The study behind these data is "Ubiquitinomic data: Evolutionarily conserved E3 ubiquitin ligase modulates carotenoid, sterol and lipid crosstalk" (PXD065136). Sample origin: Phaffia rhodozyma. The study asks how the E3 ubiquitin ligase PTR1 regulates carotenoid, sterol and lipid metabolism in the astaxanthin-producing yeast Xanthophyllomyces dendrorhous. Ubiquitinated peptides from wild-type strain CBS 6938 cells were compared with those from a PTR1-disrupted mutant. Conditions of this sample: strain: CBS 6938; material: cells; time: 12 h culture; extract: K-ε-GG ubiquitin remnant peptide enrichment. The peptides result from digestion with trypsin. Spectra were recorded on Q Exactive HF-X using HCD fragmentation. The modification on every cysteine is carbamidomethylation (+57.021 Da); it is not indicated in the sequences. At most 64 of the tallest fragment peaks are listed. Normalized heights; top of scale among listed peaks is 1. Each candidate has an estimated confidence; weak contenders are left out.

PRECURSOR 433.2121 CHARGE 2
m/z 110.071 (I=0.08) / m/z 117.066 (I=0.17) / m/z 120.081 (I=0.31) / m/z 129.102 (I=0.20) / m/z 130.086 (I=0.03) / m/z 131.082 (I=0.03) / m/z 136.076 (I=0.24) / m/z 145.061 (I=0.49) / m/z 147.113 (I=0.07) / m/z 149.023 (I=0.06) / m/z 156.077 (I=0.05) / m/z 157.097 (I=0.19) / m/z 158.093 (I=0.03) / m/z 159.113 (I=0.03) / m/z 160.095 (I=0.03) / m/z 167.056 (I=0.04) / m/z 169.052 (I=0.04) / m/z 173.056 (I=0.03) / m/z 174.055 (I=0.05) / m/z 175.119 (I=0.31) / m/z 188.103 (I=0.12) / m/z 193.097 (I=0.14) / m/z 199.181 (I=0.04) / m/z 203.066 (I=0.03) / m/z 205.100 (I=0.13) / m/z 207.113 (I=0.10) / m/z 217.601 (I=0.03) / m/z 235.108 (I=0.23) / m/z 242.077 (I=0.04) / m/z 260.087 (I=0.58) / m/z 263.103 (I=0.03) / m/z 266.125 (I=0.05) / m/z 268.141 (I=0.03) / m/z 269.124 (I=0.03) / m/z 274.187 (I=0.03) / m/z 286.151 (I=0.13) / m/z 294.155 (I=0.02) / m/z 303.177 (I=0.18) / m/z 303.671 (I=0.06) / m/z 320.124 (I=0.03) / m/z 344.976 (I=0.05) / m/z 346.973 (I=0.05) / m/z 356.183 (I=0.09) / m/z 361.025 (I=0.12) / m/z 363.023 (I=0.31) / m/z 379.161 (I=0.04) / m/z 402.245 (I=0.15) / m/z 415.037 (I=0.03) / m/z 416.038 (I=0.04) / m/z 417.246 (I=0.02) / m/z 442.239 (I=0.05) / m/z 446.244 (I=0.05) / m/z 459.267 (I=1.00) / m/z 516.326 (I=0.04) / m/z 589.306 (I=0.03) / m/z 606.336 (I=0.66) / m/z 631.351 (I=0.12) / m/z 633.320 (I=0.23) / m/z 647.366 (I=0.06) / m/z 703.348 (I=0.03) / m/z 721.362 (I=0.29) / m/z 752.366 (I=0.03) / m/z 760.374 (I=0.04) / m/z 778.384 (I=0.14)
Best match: SGDFGVQR [0.99]
PTMs: none
Calculated monoisotopic mass: 864.4090 Da
Matched intensity: 66%
Cleavages seen: 7 of 7
Protein match: 28 kDa ribonucleoprotein (A0A0F7SR41)
Protein positions: 266-273
Protein's organism: Phaffia rhodozyma
Residues the ladder does not order: none
Fragment matches:
m/z 110.071 (I=0.08) (?) / m/z 117.066 (I=0.17) (a2) / m/z 120.081 (I=0.31) (imm(F)) / m/z 129.102 (I=0.20) (internal GV-28) / m/z 130.086 (I=0.03) (?) / m/z 131.082 (I=0.03) (?) / m/z 136.076 (I=0.24) (?) / m/z 145.061 (I=0.49) (b2) / m/z 147.113 (I=0.07) (?) / m/z 149.023 (I=0.06) (?) / m/z 156.077 (I=0.05) (?) / m/z 157.097 (I=0.19) (internal GV) / m/z 158.093 (I=0.03) (y1-17) / m/z 159.113 (I=0.03) (?) / m/z 160.095 (I=0.03) (?) / m/z 167.056 (I=0.04) (?) / m/z 169.052 (I=0.04) (?) / m/z 173.056 (I=0.03) (internal GD) / m/z 174.055 (I=0.05) (?) / m/z 175.119 (I=0.31) (y1) / m/z 188.103 (I=0.12) (?) / m/z 193.097 (I=0.14) (?) / m/z 199.181 (I=0.04) (?) / m/z 203.066 (I=0.03) (?) / m/z 205.100 (I=0.13) (?) / m/z 207.113 (I=0.10) (?) / m/z 217.601 (I=0.03) (?) / m/z 235.108 (I=0.23) (internal DF-28) / m/z 242.077 (I=0.04) (b3-18) / m/z 260.087 (I=0.58) (b3) / m/z 263.103 (I=0.03) (internal DF) / m/z 266.125 (I=0.05) (?) / m/z 268.141 (I=0.03) (?) / m/z 269.124 (I=0.03) (?) / m/z 274.187 (I=0.03) (?) / m/z 286.151 (I=0.13) (y2-17) / m/z 294.155 (I=0.02) (?) / m/z 303.177 (I=0.18) (y2) / m/z 303.671 (I=0.06) (y5(2+)) / m/z 320.124 (I=0.03) (internal GDF) / m/z 344.976 (I=0.05) (?) / m/z 346.973 (I=0.05) (?) / m/z 356.183 (I=0.09) (?) / m/z 361.025 (I=0.12) (?) / m/z 363.023 (I=0.31) (?) / m/z 379.161 (I=0.04) (?) / m/z 402.245 (I=0.15) (y3) / m/z 415.037 (I=0.03) (?) / m/z 416.038 (I=0.04) (?) / m/z 417.246 (I=0.02) (?) / m/z 442.239 (I=0.05) (y4-17) / m/z 446.244 (I=0.05) (?) / m/z 459.267 (I=1.00) (y4) / m/z 516.326 (I=0.04) (?) / m/z 589.306 (I=0.03) (y5-17) / m/z 606.336 (I=0.66) (y5) / m/z 631.351 (I=0.12) (?) / m/z 633.320 (I=0.23) (?) / m/z 647.366 (I=0.06) (?) / m/z 703.348 (I=0.03) (y6-18) / m/z 721.362 (I=0.29) (y6) / m/z 752.366 (I=0.03) (?) / m/z 760.374 (I=0.04) (y7-18) / m/z 778.384 (I=0.14) (y7)